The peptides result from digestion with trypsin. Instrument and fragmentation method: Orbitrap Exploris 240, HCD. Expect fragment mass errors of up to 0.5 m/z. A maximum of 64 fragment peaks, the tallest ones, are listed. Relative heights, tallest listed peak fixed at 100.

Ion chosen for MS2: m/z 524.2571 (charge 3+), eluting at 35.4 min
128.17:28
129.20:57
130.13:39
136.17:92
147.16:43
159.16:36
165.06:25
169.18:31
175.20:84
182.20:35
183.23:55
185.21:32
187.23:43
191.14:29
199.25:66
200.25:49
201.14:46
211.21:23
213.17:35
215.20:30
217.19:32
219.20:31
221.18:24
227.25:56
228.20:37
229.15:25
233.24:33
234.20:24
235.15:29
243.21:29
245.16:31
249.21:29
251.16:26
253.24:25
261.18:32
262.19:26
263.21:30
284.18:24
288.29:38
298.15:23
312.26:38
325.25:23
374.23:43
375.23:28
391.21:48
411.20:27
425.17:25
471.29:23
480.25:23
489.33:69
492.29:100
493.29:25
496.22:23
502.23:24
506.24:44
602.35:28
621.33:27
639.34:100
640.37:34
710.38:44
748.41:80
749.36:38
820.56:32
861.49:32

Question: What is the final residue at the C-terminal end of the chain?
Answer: Arginine (R)

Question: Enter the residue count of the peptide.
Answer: It has 13 residues.

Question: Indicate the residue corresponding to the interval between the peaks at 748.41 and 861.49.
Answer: The residue mass of leucine or isoleucine (L/I) is 113.08, which matches the gap of 113.08.

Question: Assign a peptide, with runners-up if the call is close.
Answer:
1) KPEFMDIAFTSER: 99%

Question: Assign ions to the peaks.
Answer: y1 = 175.20 | y3 = 391.21 | y4 = 492.29 | y4 isotope = 493.29 | b4 = 502.23 | y5-H2O = 621.33 | y5 = 639.34 | y5 isotope = 640.37 | y6 = 710.38 | b6 = 748.41 | b6 isotope = 749.36 | b7 = 861.49

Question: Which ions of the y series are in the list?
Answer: y1, y3, y4, y5 and y6.

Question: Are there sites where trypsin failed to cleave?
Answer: Count: 0.

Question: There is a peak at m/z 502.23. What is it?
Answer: Ion: b4. m/z: 502.23. Corresponds to the first 4 residues (KPEF), charge 1+.